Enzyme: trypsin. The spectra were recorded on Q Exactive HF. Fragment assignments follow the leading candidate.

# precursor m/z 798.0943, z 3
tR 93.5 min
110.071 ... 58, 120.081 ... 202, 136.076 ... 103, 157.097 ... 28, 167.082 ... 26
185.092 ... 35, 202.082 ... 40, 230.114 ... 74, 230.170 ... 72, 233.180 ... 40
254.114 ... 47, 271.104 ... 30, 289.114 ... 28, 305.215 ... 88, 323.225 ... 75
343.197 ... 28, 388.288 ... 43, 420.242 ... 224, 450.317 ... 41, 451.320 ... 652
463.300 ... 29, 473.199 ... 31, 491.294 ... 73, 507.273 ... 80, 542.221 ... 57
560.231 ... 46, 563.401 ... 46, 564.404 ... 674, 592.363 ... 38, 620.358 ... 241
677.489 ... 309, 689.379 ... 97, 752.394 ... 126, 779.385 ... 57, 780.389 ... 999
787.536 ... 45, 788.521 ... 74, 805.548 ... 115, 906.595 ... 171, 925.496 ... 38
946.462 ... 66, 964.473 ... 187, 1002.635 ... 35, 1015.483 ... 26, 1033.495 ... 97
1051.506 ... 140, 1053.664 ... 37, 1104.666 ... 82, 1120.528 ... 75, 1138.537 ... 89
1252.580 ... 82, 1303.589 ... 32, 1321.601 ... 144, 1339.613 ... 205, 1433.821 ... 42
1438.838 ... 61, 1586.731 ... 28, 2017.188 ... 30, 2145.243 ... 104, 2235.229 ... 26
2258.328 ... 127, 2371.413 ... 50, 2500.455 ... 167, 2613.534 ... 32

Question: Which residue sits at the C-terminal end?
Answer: Lysine, written K.

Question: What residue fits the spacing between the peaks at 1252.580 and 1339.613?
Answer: Difference 87.033, in line with serine (S) (residue mass 87.032).

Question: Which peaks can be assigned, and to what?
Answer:
120.08: immonium F
157.10: int(PS-CO)
167.08: int(PS-H2O)
185.09: int(PS)
202.08: int(SN)
230.11: int(TQ)
271.10: int(SSN-H2O)
289.11: int(SSN)
305.22: intact tag
343.20: int(TQL)
420.24: b1
451.32: y1
473.20: int(PSSSN)
507.27: b2
560.23: int(PSSSNS)
564.40: y2
592.36: a3
620.36: b3
677.49: y3
752.39: a4
780.39: b4
787.54: y4-H2O
788.52: y4-NH3
805.55: y4
906.60: y5
946.46: b6-H2O
964.47: b6
1033.50: b7-H2O
1051.51: b7
1053.66: y6
1120.53: b8-H2O
1138.54: b8
1252.58: b9
1321.60: b10-H2O
1339.61: b10

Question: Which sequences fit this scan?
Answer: [TMTpro]-N[Deamidated]SLC[Carbamidomethyl]PSSSNSFTQLLK[TMTpro] (confident, 99%)